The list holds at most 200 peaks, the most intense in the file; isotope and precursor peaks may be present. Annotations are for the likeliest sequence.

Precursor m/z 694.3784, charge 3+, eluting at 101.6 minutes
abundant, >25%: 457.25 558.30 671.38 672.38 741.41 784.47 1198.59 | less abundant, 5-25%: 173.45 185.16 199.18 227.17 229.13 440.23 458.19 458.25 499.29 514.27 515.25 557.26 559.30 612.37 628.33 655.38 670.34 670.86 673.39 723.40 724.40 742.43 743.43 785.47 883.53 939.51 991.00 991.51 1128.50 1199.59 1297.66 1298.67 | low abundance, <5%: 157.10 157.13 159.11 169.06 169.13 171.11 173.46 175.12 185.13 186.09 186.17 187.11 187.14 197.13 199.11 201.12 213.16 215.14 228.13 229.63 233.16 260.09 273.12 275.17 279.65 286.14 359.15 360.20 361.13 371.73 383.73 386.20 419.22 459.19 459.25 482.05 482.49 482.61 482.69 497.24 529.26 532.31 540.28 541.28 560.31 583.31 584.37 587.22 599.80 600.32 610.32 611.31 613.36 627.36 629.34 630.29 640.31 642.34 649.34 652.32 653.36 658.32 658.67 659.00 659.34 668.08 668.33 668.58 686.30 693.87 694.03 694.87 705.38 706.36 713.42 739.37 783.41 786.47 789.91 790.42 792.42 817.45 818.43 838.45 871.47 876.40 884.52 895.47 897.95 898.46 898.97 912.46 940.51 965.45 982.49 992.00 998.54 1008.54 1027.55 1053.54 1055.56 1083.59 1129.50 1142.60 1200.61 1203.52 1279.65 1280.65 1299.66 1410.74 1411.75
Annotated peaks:
171.11: internal PT-CO
175.12: y1
185.16: internal VI-CO
186.09: internal GQ
186.17: internal VI-CO 13C
187.14: internal IT-CO
197.13: internal IT-H2O
199.11: internal PT
199.18: a2
201.12: internal LS
213.16: internal VI
215.14: internal IT
227.17: b2
229.13: y4^2
229.63: y4^2 13C
260.09: internal SGD
273.12: internal SGQ
279.65: y5^2
286.14: internal PTS
359.15: internal SGDV
360.20: y3
383.73: y7-H2O^2
386.20: internal LSGQ
440.23: y4-NH3
457.25: y4
458.19: internal PTSGD
458.25: y4 13C
459.19: internal PTSGD 13C
499.29: b5
540.28: y5-H2O
541.28: y5-NH3
557.26: internal PTSGDV
558.30: y5
559.30: y5 13C
560.31: y5 13C2
584.37: a6
612.37: b6
670.86: y13^2
671.38: y6
672.38: y6 13C
673.39: y6 13C2
713.42: a7
723.40: b7-H2O
724.40: b7-H2O 13C
741.41: b7
783.41: y15-NH3^2
784.47: y7
785.47: y7 13C
786.47: y7 13C2
883.53: y8
939.51: b9
940.51: b9 13C
1198.59: b12
1199.59: b12 13C
1279.65: b13-H2O
1280.65: b13-H2O 13C
1297.66: b13
1298.67: b13 13C
1299.66: b13 13C2
1410.74: b14
1411.75: b14 13C
Rank 1: ILSGQLEPTSGDVIITPGQR (confidence 99%)
PTMs: none
Calculated mass: 2080.1164 Da
Mass error: -1.5 ppm
Share of listed intensity explained: 70%
Bonds covered: 12 of 19
Neutral mass: 2080.113 Da
Order taken from the database: S3-Q5, P8-T9, S10-D12, G18-Q19

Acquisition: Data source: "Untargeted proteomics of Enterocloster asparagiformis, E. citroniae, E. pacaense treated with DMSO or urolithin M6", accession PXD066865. The sample: material: cell lysate; treatment: vehicle (DMSO); time: 4 h. Proteins were digested with trypsin. Acquisition instrument: Orbitrap Fusion.